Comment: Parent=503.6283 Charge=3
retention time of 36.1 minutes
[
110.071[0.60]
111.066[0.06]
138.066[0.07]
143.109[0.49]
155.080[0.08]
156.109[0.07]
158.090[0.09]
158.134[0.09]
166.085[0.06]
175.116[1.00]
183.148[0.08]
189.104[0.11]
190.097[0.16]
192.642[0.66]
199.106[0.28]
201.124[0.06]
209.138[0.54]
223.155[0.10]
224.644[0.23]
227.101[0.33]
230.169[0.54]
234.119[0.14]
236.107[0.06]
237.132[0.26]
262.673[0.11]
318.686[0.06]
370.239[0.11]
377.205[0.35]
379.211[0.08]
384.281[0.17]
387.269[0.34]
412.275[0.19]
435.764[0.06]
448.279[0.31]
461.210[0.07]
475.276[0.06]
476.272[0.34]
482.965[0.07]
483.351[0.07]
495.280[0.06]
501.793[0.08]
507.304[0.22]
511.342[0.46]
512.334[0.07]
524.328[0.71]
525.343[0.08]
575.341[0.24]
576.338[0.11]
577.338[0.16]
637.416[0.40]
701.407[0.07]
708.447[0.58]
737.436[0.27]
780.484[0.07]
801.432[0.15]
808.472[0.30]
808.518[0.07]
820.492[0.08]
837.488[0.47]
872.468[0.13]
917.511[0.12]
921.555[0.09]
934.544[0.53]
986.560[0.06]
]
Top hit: [TMT6plex]-M[Oxidation]VVPEALHVLR - 0.99
Modified residues: a TMT 6/10/11-plex tag on the N-terminus and oxidation on M1
Precursor error: -7.7 ppm
Explained intensity: 71%
Bond coverage: 9 of 10
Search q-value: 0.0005
Source protein: 60S ribosomal protein L13a (HaLaN_18510, A0A699ZEW3)
Location: 32-42
Stretches of unproven order: V9-L10
Peak identities:
[
110.071[0.60] = imm H
111.066[0.06] = ?
138.066[0.07] = ?
143.109[0.49] = ?
155.080[0.08] = ?
156.109[0.07] = ?
158.090[0.09] = y1-NH3
158.134[0.09] = ?
166.085[0.06] = ?
175.116[1.00] = y1
183.148[0.08] = ?
189.104[0.11] = ?
190.097[0.16] = ?
192.642[0.66] = ?
199.106[0.28] = internal-PE-CO
201.124[0.06] = ?
209.138[0.54] = internal-HV-CO
223.155[0.10] = ?
224.644[0.23] = ?
227.101[0.33] = internal-PE
230.169[0.54] = tag ion
234.119[0.14] = ?
236.107[0.06] = ?
237.132[0.26] = internal-HV
262.673[0.11] = y4++
318.686[0.06] = ?
370.239[0.11] = y3-NH3
377.205[0.35] = b1
379.211[0.08] = ?
384.281[0.17] = ?
387.269[0.34] = y3
412.275[0.19] = b2-CH4SO
435.764[0.06] = ?
448.279[0.31] = a2
461.210[0.07] = ?
475.276[0.06] = ?
476.272[0.34] = b2
482.965[0.07] = ?
483.351[0.07] = ?
495.280[0.06] = ?
501.793[0.08] = ?
507.304[0.22] = y4-NH3
511.342[0.46] = b3-CH4SO
512.334[0.07] = ?
524.328[0.71] = y4
525.343[0.08] = ?
575.341[0.24] = b3
576.338[0.11] = ?
577.338[0.16] = ?
637.416[0.40] = y5
701.407[0.07] = ?
708.447[0.58] = y6
737.436[0.27] = b5-CH4SO
780.484[0.07] = ?
801.432[0.15] = b5
808.472[0.30] = b6-CH4SO
808.518[0.07] = ?
820.492[0.08] = ?
837.488[0.47] = y7
872.468[0.13] = b6
917.511[0.12] = y8-NH3
921.555[0.09] = b7-CH4SO
934.544[0.53] = y8
986.560[0.06] = ?
]

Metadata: EVs isolated from culture medium; proteins extracted with an exosome protein kit, reduced with DTT, alkylated with iodoacetamide, trypsin digested, C18 desalted, TMT labelled, HPLC fractionated, LC-MS/MS, MaxQuant. Sample conditions: organism: Haematococcus pluvialis; material: extracellular vesicles from culture medium; treatment: high light (350 µmol/m2/s) and sodium acetate (45 mM) stress; extract: exosome protein extraction kit, tryptic peptides; method: TMT labelling, HPLC fractionation, LC-MS/MS. Proteolysis: trypsin.